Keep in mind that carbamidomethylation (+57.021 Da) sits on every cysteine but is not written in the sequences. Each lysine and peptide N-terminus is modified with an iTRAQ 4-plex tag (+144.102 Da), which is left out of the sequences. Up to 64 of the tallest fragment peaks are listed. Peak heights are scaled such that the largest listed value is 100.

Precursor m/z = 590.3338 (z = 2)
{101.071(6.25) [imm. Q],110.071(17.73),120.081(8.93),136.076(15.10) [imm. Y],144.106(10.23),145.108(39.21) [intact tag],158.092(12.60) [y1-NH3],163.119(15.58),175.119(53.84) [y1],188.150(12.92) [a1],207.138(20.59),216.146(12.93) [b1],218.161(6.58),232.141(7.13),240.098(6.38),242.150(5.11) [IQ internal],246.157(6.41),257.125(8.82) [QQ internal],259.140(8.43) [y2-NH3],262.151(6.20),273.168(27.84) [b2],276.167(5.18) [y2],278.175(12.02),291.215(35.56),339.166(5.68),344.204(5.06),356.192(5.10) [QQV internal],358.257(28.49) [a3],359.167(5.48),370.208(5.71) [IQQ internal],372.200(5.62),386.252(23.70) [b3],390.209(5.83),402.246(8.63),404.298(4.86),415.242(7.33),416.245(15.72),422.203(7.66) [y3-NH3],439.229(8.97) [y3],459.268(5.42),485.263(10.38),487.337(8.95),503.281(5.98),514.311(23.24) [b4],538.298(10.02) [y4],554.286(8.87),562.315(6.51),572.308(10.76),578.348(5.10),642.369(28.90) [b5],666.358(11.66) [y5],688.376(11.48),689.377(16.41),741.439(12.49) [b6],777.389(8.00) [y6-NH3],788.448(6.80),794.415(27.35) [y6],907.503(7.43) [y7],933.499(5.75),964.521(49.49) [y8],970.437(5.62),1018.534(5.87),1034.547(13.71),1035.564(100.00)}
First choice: AGIQQVYTR
ID confidence: 99%
Competing matches: none
Modified residues: only the fixed ones | Molecular formula: C49[13C]3H86N15[15N]O15 | Precursor error: +0.1 ppm | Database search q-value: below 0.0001 | Residues whose order the peaks leave open: none

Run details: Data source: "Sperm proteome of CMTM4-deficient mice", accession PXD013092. Derived from Mus musculus. Sample details: material: sperm; itraq mix: Cmtm4 knockout and wild type. The proteins had been digested by trypsin. The measurements were made on Q Exactive.